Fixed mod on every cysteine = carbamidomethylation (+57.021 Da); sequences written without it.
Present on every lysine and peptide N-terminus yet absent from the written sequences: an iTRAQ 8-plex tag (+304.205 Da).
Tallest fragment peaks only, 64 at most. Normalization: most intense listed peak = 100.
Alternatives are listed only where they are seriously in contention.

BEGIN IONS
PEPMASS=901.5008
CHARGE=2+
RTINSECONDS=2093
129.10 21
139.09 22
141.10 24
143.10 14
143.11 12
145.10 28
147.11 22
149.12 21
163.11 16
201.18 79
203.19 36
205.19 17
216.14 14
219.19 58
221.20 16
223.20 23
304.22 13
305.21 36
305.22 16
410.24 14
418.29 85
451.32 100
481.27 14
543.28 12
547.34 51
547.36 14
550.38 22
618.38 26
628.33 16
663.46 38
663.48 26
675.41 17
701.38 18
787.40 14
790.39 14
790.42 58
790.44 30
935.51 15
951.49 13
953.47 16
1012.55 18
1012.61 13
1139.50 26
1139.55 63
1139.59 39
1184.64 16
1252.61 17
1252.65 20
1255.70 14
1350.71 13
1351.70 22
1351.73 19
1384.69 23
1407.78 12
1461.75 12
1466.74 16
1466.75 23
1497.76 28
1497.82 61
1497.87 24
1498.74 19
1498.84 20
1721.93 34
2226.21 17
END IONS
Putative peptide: LEAGDYADLVK
Posterior probability: 0.90
Runners-up: n/a
Calculated monoisotopic mass: 1801.0083 Da
Precursor error: -11.8 ppm
Intensity explained: 33%
Bond coverage: 8 of 10
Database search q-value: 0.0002
Order not fixed by the main ion series: Y6-D8
Identified fragments:
- b1, 418.29
- y1, 451.32
- b2, 547.34
- y2, 550.38
- b3, 618.38
- y3, 663.46
- b4, 675.41
- b5, 790.42
- y6, 1012.61
- b8, 1139.55
- y8, 1184.64
- b9, 1252.65
- y9, 1255.70
- b10, 1351.70

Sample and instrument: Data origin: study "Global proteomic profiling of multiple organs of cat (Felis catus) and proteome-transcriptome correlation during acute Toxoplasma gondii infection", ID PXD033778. Sample: Felis catus. Conditions of this sample: time: 7 days post-infection. The peptides come from proteins digested with trypsin. What were the spectra measured on? TripleTOF 5600.